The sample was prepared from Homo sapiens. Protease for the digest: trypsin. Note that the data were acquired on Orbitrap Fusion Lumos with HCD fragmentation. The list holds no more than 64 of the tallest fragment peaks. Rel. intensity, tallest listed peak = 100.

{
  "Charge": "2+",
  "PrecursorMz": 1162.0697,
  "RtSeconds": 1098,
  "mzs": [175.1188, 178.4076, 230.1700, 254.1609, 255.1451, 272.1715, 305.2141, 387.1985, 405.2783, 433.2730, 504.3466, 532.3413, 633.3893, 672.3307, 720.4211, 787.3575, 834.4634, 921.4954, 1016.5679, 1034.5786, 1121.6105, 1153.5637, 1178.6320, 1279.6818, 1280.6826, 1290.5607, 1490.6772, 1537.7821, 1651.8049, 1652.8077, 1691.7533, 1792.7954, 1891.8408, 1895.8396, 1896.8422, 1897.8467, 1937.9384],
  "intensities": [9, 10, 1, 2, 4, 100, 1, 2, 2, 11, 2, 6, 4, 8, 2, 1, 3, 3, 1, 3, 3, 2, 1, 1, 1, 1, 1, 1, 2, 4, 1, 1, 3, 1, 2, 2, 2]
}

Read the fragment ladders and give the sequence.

Taking the precursor at m/z 1162.0697 with its charge of 2+, we get a neutral mass of 2322.125 Da.

y series read C-terminus first; origin at water plus a proton (19.018):
y1 175.1188: +156.1010 = R
y2 272.1715: +97.0527 = P
y3 387.1985: +115.0270 = D
y? 672.3307: +285.1322 = perhaps E + R, or V + W (order unknown)
y? 787.3575: +115.0268 = D
Taking the last y ion from MH+ leaves 1535.77 = a stretch that the mass alone does not identify

Series: b; read from: N-terminus; start: a proton (1.007):
b1 433.2730: +432.2657 = Q with the terminal +304.21
b2 532.3413: +99.0683 = V
b3 633.3893: +101.0480 = T
b4 720.4211: +87.0318 = S
b5 834.4634: +114.0423 = N
b6 921.4954: +87.0320 = S
b7 1034.5786: +113.0832 = L/I
b8 1121.6105: +87.0319 = S
b9 1178.6320: +57.0215 = G
b10 1279.6818: +101.0498 = T
b? 1651.8049: +372.1231 = a stretch that the mass alone does not identify

Joining the ladders at b 1279.6818 and y 787.3575: 257.10 = perhaps A + W, or C(+57.02) + P, or E + Q (order unknown)

From these steps alone: [TMTpro]-QVTSNSLSGT[gap 257.10]D[gap 285.1322]DPR. Leu and Ile weigh the same, so both are written L.

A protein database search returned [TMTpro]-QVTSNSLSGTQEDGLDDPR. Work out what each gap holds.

QE weighs 257.101, for the gap of 257.10.
GLD weighs 285.132, for the gap of 285.1322.
The whole peptide comes to 2322.126 Da, against 2322.125 measured.

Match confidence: confident
Peak assignments: 272.17 is y2, 433.27 is b1, 175.12 is y1, 672.33 is y6, 532.34 is b2, 255.15 is y2-NH3, 1652.81 is b13 13C, 633.39 is b3, 1034.58 is b7, 921.50 is b6, 834.46 is b5, 1121.61 is b8, 1651.80 is b13, 254.16 is y2-H2O, 720.42 is b4, 1153.56 is prec-NH3²⁺, 387.20 is y3, 405.28 is a1, 504.35 is a2, 1280.68 is b10 13C, 1279.68 is b10, 1016.57 is b7-H2O, 305.21 is intact tag, 1178.63 is b9, 787.36 is y7